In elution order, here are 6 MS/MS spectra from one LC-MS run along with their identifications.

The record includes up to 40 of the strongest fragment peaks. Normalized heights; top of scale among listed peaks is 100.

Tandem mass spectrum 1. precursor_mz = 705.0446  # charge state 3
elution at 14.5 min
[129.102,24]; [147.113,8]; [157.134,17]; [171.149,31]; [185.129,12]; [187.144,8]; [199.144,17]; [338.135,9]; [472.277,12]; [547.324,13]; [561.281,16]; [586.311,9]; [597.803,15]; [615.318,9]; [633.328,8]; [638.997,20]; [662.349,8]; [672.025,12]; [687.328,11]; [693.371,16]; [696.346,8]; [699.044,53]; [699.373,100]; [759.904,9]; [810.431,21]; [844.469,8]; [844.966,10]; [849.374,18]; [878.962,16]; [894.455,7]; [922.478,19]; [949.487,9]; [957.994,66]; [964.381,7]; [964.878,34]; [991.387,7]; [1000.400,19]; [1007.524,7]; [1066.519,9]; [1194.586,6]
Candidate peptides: {"VVASHTAIFREEEQRNVK": "90%"}
PTMs: none
Molecular formula: C91H149N29O29
Calculated monoisotopic mass: 2112.1076 Da
Order not shown by the fragments: A7-V17
Ion assignments:
[129.102,24] y1-H2O+; [147.113,8] y1+; [157.134,17] internal AI-CO; [171.149,31] a2+; [185.129,12] internal AI; [187.144,8] n/a; [199.144,17] b2+; [338.135,9] n/a; [472.277,12] n/a; [547.324,13] n/a; [561.281,16] n/a; [586.311,9] n/a; [597.803,15] n/a; [615.318,9] y15+++; [633.328,8] n/a; [638.997,20] y16+++; [662.349,8] b12-NH3++; [672.025,12] y17+++; [687.328,11] n/a; [693.371,16] n/a; [696.346,8] n/a; [699.044,53] precursor-H2O+++; [699.373,100] precursor-NH3+++; [759.904,9] y12++; [810.431,21] y13++; [844.469,8] n/a; [844.966,10] n/a; [849.374,18] n/a; [878.962,16] y14++; [894.455,7] n/a; [922.478,19] y15++; [949.487,9] y16-NH3++; [957.994,66] y16++; [964.381,7] n/a; [964.878,34] n/a; [991.387,7] n/a; [1000.400,19] n/a; [1007.524,7] y17++; [1066.519,9] n/a; [1194.586,6] n/a

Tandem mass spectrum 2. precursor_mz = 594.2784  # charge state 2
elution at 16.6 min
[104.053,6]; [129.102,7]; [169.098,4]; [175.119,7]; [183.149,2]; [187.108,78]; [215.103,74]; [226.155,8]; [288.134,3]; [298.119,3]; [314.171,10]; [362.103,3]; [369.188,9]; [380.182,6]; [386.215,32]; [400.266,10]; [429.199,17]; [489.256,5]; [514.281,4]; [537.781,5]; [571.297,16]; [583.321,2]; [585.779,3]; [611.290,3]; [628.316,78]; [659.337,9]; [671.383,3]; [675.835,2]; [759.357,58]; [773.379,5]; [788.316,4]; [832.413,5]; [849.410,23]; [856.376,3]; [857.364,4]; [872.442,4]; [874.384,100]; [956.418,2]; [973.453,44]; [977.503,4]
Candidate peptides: {"DVVDMGGQPNR": "99%"}
PTMs: none
Molecular formula: C47H78N16O18S
Calculated monoisotopic mass: 1186.5401 Da
Order not shown by the fragments: D1-V2, G7-Q8, P9-N10
Ion assignments:
[104.053,6] imm. M; [129.102,7] n/a; [169.098,4] n/a; [175.119,7] y1+; [183.149,2] n/a; [187.108,78] a2+; [215.103,74] b2+; [226.155,8] n/a; [288.134,3] n/a; [298.119,3] n/a; [314.171,10] b3+; [362.103,3] n/a; [369.188,9] y3-NH3+; [380.182,6] y7++; [386.215,32] y3+; [400.266,10] n/a; [429.199,17] b4+; [489.256,5] n/a; [514.281,4] n/a; [537.781,5] n/a; [571.297,16] y5+; [583.321,2] n/a; [585.779,3] n/a; [611.290,3] y6-NH3+; [628.316,78] y6+; [659.337,9] n/a; [671.383,3] n/a; [675.835,2] n/a; [759.357,58] y7+; [773.379,5] n/a; [788.316,4] n/a; [832.413,5] n/a; [849.410,23] n/a; [856.376,3] y8-H2O+; [857.364,4] y8-NH3+; [872.442,4] n/a; [874.384,100] y8+; [956.418,2] y9-NH3+; [973.453,44] y9+; [977.503,4] n/a

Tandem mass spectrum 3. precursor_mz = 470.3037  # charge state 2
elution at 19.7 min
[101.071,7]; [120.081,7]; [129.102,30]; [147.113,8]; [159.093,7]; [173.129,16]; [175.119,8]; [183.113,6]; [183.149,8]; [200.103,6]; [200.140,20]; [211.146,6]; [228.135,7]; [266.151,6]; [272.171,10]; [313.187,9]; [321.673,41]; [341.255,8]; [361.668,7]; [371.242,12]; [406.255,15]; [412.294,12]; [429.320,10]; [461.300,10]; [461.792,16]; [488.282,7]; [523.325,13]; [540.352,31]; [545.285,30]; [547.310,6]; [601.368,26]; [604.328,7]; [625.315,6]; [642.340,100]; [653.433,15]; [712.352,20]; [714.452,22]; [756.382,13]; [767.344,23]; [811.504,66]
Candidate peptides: {"KPILEIAR": "99%"}
PTMs: none
Molecular formula: C43H78N12O11
Calculated monoisotopic mass: 938.5913 Da
Order not shown by the fragments: E5-A7
Ion assignments:
[101.071,7] n/a; [120.081,7] n/a; [129.102,30] n/a; [147.113,8] n/a; [159.093,7] n/a; [173.129,16] n/a; [175.119,8] y1+; [183.113,6] n/a; [183.149,8] n/a; [200.103,6] n/a; [200.140,20] n/a; [211.146,6] n/a; [228.135,7] n/a; [266.151,6] n/a; [272.171,10] n/a; [313.187,9] n/a; [321.673,41] n/a; [341.255,8] n/a; [361.668,7] n/a; [371.242,12] n/a; [406.255,15] y7++; [412.294,12] n/a; [429.320,10] n/a; [461.300,10] precursor-H2O++; [461.792,16] precursor-NH3++; [488.282,7] y4+; [523.325,13] n/a; [540.352,31] n/a; [545.285,30] n/a; [547.310,6] n/a; [601.368,26] y5+; [604.328,7] n/a; [625.315,6] n/a; [642.340,100] n/a; [653.433,15] n/a; [712.352,20] n/a; [714.452,22] y6+; [756.382,13] n/a; [767.344,23] n/a; [811.504,66] y7+

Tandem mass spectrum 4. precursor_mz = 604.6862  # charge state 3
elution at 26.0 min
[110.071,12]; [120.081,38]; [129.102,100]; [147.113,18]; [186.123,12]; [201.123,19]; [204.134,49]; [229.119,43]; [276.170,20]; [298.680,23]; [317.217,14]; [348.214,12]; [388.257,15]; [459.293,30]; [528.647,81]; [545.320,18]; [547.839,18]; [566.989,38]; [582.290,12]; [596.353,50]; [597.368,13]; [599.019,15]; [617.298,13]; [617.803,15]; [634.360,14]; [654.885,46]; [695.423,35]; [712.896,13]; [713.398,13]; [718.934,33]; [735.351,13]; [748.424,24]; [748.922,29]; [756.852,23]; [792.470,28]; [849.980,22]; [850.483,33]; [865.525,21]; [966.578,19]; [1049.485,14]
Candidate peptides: {"IDFKVDKTGIVHAAIGK": "99%"}
PTMs: none
Molecular formula: C83H138N22O23
Calculated monoisotopic mass: 1811.0305 Da
Order not shown by the fragments: V5-D6, G9-I10
Ion assignments:
[110.071,12] imm. H; [120.081,38] imm. F; [129.102,100] y1-H2O+; [147.113,18] y1+; [186.123,12] y2-H2O+; [201.123,19] a2+; [204.134,49] y2+; [229.119,43] b2+; [276.170,20] internal FK; [298.680,23] y6++; [317.217,14] y3+; [348.214,12] y7++; [388.257,15] y4+; [459.293,30] y5+; [528.647,81] y15+++; [545.320,18] n/a; [547.839,18] y11++; [566.989,38] y16+++; [582.290,12] n/a; [596.353,50] y6+; [597.368,13] n/a; [599.019,15] n/a; [617.298,13] n/a; [617.803,15] n/a; [634.360,14] n/a; [654.885,46] y13++; [695.423,35] y7+; [712.896,13] b13++; [713.398,13] b13++ isotope; [718.934,33] y14++; [735.351,13] n/a; [748.424,24] b14++; [748.922,29] b14++ isotope; [756.852,23] n/a; [792.470,28] y15++; [849.980,22] y16++; [850.483,33] y16++ isotope; [865.525,21] y9+; [966.578,19] y10+; [1049.485,14] n/a

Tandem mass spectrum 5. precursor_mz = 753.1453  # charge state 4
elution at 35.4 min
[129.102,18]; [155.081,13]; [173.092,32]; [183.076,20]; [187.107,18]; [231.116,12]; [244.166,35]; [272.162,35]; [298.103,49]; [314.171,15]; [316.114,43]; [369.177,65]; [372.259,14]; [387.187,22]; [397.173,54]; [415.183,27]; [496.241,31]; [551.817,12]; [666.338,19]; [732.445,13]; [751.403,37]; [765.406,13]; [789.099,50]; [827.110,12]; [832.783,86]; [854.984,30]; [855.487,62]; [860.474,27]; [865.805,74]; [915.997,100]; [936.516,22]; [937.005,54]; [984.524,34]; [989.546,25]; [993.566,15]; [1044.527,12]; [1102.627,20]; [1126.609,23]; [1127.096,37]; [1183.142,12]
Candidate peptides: {"EADVVMLGNLHPSVQMSVIEQMTKKPK": "90%"}
PTMs: none
Molecular formula: C130H221N35O40S3
Calculated monoisotopic mass: 3008.5497 Da
Order not shown by the fragments: E1-D3, G8-L10, P12-V18, E20-Q21, M22-K24, P26-K27
Ion assignments:
[129.102,18] y1-H2O+; [155.081,13] n/a; [173.092,32] a2+; [183.076,20] b2-H2O+; [187.107,18] internal SV; [231.116,12] internal VM; [244.166,35] y2+; [272.162,35] n/a; [298.103,49] b3-H2O+; [314.171,15] internal DVV; [316.114,43] b3+; [369.177,65] n/a; [372.259,14] y3+; [387.187,22] a4+; [397.173,54] b4-H2O+; [415.183,27] b4+; [496.241,31] b5-H2O+; [551.817,12] y9++; [666.338,19] n/a; [732.445,13] y6+; [751.403,37] y20+++; [765.406,13] y13-H2O++; [789.099,50] y21+++; [827.110,12] n/a; [832.783,86] y22+++; [854.984,30] n/a; [855.487,62] n/a; [860.474,27] n/a; [865.805,74] y23+++; [915.997,100] y16++; [936.516,22] n/a; [937.005,54] n/a; [984.524,34] y17++; [989.546,25] y8+; [993.566,15] n/a; [1044.527,12] n/a; [1102.627,20] y9+; [1126.609,23] y20++; [1127.096,37] n/a; [1183.142,12] y21++

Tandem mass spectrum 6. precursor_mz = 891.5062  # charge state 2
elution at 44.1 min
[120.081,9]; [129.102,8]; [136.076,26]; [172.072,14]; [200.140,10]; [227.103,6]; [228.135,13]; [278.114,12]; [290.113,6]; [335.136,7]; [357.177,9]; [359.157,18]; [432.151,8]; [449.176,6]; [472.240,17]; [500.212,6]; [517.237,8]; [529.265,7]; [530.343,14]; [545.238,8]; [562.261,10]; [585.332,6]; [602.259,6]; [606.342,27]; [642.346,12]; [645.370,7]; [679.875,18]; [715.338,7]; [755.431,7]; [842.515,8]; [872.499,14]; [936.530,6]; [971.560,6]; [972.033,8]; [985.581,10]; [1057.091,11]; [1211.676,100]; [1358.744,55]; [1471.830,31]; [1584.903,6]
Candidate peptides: {"NIEVLELEGLQGVAGLK": "90%"}
PTMs: none
Molecular formula: C79H136N20O26
Calculated monoisotopic mass: 1780.9935 Da
Order not shown by the fragments: N1-I2, V4-L7, G9-K17
Ion assignments:
[120.081,9] n/a; [129.102,8] y1-H2O+; [136.076,26] n/a; [172.072,14] n/a; [200.140,10] a2+; [227.103,6] n/a; [228.135,13] b2+; [278.114,12] n/a; [290.113,6] n/a; [335.136,7] n/a; [357.177,9] b3+; [359.157,18] n/a; [432.151,8] n/a; [449.176,6] n/a; [472.240,17] n/a; [500.212,6] n/a; [517.237,8] n/a; [529.265,7] n/a; [530.343,14] n/a; [545.238,8] n/a; [562.261,10] n/a; [585.332,6] n/a; [602.259,6] n/a; [606.342,27] n/a; [642.346,12] n/a; [645.370,7] n/a; [679.875,18] n/a; [715.338,7] n/a; [755.431,7] n/a; [842.515,8] y9+; [872.499,14] n/a; [936.530,6] n/a; [971.560,6] y10+; [972.033,8] n/a; [985.581,10] n/a; [1057.091,11] n/a; [1211.676,100] n/a; [1358.744,55] n/a; [1471.830,31] n/a; [1584.903,6] n/a
Probably mixed in: GNYNLGITEQIIFPEINIDKINR, charge 3, m/z 892.15; its peaks: b2+ 172.072, b3+ 335.136, b4+ 449.176, y4+ 530.343, b5+ 562.261, y5+ 645.370, y7+ 872.499, y8+ 985.581, y10+ 1211.676, y11+ 1358.744, y12+ 1471.830, y13+ 1584.903

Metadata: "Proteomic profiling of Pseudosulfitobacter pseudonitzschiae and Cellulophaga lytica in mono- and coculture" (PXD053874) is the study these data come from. Organisms in this study: Cellulophaga lytica and Pseudosulfitobacter pseudonitzschiae. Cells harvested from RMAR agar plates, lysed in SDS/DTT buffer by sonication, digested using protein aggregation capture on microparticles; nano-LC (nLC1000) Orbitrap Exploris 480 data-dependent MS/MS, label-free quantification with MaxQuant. Recorded for this sample: material: cells from agar colonies; medium: RMAR agar (1.2% agar). Digest: trypsin. The mass spectrometer used was Orbitrap Exploris 480, with HCD as the fragmentation method.